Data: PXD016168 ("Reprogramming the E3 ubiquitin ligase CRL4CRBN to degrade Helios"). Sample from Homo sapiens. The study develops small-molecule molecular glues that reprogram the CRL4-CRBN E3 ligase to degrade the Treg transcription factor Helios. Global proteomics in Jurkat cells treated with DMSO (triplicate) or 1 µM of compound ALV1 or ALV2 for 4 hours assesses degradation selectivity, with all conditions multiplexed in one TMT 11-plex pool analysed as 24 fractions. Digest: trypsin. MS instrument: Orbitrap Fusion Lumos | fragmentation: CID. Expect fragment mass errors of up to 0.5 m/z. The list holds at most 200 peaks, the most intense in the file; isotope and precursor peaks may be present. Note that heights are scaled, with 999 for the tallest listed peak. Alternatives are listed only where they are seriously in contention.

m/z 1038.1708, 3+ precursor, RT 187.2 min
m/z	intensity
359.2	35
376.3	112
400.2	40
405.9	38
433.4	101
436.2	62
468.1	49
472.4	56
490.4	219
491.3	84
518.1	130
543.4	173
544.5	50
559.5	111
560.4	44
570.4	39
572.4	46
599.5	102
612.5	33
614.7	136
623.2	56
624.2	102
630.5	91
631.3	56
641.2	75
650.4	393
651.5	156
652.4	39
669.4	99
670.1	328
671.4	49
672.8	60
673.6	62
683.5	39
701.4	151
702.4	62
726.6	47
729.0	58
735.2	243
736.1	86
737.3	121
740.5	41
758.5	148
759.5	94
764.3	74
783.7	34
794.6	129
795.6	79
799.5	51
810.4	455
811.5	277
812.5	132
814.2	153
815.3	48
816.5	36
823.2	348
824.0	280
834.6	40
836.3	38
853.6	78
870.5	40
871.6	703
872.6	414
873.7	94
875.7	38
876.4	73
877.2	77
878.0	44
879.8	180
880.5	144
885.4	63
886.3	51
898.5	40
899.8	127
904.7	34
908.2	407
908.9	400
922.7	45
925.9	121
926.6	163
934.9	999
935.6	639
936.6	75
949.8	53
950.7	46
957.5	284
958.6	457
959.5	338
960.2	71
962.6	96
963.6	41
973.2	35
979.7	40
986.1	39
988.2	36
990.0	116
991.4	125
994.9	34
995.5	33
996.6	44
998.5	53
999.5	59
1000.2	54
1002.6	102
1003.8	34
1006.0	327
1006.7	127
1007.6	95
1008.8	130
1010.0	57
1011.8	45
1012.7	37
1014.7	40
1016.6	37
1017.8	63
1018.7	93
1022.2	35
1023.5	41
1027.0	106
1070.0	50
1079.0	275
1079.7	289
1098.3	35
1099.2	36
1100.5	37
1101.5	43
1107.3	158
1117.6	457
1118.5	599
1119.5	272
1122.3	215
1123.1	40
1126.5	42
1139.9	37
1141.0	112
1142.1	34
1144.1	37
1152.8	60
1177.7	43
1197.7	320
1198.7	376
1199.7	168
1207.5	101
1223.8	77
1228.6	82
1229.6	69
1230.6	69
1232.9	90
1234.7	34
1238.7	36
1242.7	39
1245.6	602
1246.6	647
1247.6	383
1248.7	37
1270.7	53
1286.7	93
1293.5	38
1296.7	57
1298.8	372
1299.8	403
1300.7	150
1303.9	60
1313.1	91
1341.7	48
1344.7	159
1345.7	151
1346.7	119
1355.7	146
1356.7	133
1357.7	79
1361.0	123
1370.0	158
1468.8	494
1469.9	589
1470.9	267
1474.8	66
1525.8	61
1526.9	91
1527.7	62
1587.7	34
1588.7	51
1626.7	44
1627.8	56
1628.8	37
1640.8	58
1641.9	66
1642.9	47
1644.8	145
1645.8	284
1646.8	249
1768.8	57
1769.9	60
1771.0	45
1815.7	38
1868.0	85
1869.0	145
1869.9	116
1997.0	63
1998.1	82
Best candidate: [TMT6plex]-ELASAGLYYTGIGDQVQC[Carbamidomethyl]FC[Carbamidomethyl]C[Carbamidomethyl]GGK[TMT6plex] (prob. 99%)
PTMs: a TMT 6/10/11-plex tag on the N-terminus, carbamidomethylation on C18, carbamidomethylation on C20, carbamidomethylation on C21 and a TMT 6/10/11-plex tag on K24
Monoisotopic mass: 3111.4870 Da
Bond coverage: 21 of 23
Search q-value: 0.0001
Protein: E3 ubiquitin-protein ligase XIAP (XIAP, P98170)
Protein positions: 183-206
Measured neutral mass: 3111.491 Da
Residues whose order the peaks leave open: L2-A3
What each peak is:
  376.3 y1+
  433.4 y2+
  490.4 y3+
  650.4 y4+
  810.4 y5+
  957.5 y6+
  1117.6 y7+
  559.5 y7++
  1245.6 y8+
  1344.7 y9+
  1587.7 y11+
  794.6 y11++
  1644.8 y12+
  823.2 y12++
  879.8 y13++
  908.2 y14++
  958.6 y15++
  359.2 b1+
  543.4 b3+
  630.5 b4+
  701.4 b5+
  758.5 b6+
  871.6 b7+
  1197.7 b9+
  1298.8 b10+
  1355.7 b11+
  1468.8 b12+
  735.2 b12++
  1525.8 b13+
  1640.8 b14+
  1868.0 b16+
  934.9 b16++
  1228.6 y8-NH3+
  683.5 b5-H2O+
  740.5 b6-H2O+
  1016.6 b8-H2O+
  491.3 y3+ isotope
  544.5 b3+ isotope
  651.5 y4+ isotope
  702.4 b5+ isotope
  759.5 b6+ isotope
  811.5 y5+ isotope
  872.6 b7+ isotope
  1229.6 y8-NH3+ isotope
  1345.7 y9+ isotope
  1356.7 b11+ isotope
  1641.9 b14+ isotope